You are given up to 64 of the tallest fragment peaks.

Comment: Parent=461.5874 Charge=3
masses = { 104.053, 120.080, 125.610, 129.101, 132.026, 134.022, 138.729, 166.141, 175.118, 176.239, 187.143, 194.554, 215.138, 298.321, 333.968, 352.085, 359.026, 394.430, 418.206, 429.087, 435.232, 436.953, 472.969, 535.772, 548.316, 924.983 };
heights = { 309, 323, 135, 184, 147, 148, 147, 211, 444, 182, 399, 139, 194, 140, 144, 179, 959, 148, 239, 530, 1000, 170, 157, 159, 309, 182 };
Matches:
  TLITFAGMIPYR - strong
Molecular formula: C65H103N15O16S
Monoisotopic mass: 1381.7428 Da
Error: -1.7 ppm
Cleavages seen: 4 of 11
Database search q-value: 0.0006
Source protein: Nuclear pore complex protein Nup93 (NUP93, Q8N1F7)
Organism: Homo sapiens
Precursor neutral mass: 1381.740 Da
Order taken from the database: T1-L2, I3-M8, P10-Y11
Annotated peaks:
175.118: y1
435.232: y3
548.316: y4
215.138: b2
418.206: y3-NH3
187.143: a2
104.053: M immonium
120.080: F immonium

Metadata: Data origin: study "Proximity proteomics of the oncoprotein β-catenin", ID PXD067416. The sample comes from Homo sapiens. Sample conditions: strain: HEK293T; material: cells, streptavidin pull-down of biotinylated proteins; treatment: biotin; dose: 500 µM biotin; time: 0.5 h biotin labelling; medium: DMEM with 10% fetal bovine serum. Digest: trypsin. Acquisition: HCD on LTQ Orbitrap Velos.